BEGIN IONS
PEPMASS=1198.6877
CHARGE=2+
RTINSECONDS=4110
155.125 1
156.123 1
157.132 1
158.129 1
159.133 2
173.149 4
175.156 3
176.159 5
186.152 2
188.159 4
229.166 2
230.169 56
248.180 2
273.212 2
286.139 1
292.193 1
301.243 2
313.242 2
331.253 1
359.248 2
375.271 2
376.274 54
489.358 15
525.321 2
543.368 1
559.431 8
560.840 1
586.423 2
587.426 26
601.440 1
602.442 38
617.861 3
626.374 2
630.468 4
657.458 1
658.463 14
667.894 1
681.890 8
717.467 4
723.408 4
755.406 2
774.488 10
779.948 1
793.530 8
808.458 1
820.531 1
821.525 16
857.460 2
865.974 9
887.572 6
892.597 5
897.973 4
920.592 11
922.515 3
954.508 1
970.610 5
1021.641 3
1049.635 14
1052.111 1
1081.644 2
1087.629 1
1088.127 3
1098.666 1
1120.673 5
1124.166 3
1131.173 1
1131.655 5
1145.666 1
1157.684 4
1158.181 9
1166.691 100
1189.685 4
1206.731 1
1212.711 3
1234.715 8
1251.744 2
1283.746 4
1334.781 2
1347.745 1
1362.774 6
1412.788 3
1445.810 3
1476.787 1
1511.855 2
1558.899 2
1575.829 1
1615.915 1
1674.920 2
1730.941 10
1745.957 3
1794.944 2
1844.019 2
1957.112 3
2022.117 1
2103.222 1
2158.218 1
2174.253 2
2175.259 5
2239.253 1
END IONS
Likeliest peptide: [TMT6plex]-K[TMT6plex]AYVEANQM[Oxidation]LGDLIK[TMT6plex] (99%)
Formula: C99[13C]12H185N22[15N]3O30S; Calculated monoisotopic mass: 2395.3754 Da; Intensity explained: 80%; Bonds covered: 14 of 14; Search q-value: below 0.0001; Neutral mass: 2395.361 Da
Identified fragments: [(1166.691, "parent-CH4SO 2+"), (230.169, "tag ion"), (376.274, "y1"), (602.442, "y3"), (587.426, "b1"), (821.525, "b3"), (489.358, "y2"), (658.463, "b2"), (1049.635, "b5"), (920.592, "b4"), (774.488, "y5"), (1730.941, "b12-CH4SO"), (1234.715, "b7"), (793.530, "a3"), (559.431, "a1"), (681.890, "b8 2+"), (887.572, "y6"), (1362.774, "b8"), (970.610, "y7-CH4SO"), (1120.673, "b6"), (892.597, "a4"), (630.468, "a2"), (717.467, "y4"), (1283.746, "y10-CH4SO"), (897.973, "b12 2+"), (1189.685, "parent-H2O 2+"), (1412.788, "y11-CH4SO"), (1445.810, "b9-CH4SO"), (617.861, "b7 2+"), (1957.112, "b14-CH4SO"), (1021.641, "a5"), (1745.957, "y14-CH4SO"), (1212.711, "y9-CH4SO"), (1334.781, "a8"), (1844.019, "b13-CH4SO"), (1794.944, "b12"), (1511.855, "y12-CH4SO"), (755.406, "b9 2+"), (1558.899, "b10-CH4SO"), (359.248, "y1-NH3"), (1674.920, "y13-CH4SO"), (1098.666, "y8-CH4SO"), (286.139, "int LGD"), (1476.787, "y11"), (1347.745, "y10"), (1615.915, "b11-CH4SO"), (954.508, "b13 2+")]

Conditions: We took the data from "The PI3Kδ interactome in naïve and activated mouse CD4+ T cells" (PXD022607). Organism(s): Mus musculus. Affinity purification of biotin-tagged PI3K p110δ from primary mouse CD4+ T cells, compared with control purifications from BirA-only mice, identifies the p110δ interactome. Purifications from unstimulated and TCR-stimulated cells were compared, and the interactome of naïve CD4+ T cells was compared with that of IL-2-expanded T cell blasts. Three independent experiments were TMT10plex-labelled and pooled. Protease used: trypsin. Spectra were recorded on Q Exactive Plus using HCD fragmentation.